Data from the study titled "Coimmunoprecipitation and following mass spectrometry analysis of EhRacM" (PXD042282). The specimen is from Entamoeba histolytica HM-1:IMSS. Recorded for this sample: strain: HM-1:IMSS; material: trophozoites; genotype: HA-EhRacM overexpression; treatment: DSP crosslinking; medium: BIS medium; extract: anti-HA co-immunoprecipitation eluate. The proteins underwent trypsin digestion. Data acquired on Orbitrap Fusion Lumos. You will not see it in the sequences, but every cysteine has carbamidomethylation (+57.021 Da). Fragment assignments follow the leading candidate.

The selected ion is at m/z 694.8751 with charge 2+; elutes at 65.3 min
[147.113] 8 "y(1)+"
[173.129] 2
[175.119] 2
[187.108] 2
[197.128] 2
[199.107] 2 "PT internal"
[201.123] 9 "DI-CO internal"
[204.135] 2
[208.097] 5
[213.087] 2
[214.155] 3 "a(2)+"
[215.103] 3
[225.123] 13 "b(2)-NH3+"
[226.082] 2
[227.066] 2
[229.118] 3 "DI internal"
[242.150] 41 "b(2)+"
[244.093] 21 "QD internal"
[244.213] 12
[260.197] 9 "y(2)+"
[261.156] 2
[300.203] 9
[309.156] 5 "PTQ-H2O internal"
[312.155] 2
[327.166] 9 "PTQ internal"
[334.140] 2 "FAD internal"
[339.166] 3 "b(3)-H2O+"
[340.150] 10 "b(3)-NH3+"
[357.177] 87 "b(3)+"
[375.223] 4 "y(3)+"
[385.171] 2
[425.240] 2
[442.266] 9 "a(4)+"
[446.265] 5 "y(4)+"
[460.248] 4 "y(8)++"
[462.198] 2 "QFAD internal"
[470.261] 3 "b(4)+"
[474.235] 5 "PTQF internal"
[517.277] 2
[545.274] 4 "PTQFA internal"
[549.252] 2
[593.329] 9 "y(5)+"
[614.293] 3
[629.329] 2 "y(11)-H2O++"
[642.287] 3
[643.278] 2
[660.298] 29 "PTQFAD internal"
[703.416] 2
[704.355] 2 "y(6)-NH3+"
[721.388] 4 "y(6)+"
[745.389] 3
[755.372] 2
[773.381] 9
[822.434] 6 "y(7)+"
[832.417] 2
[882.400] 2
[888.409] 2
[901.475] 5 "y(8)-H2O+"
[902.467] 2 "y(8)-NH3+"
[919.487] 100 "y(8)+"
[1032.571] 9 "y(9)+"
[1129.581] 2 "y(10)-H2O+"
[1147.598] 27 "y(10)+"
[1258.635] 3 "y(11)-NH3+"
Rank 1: LQDIPTQFADIK (99%)
Mods: none; Formula: C63H101N15O20; Bond coverage: 10 of 11; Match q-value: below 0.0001; Protein match: Alcohol dehydrogenase, putative (EHI_166490, C4M7F5); Measured neutral mass: 1387.736 Da; Residues the ladder does not order: L1-Q2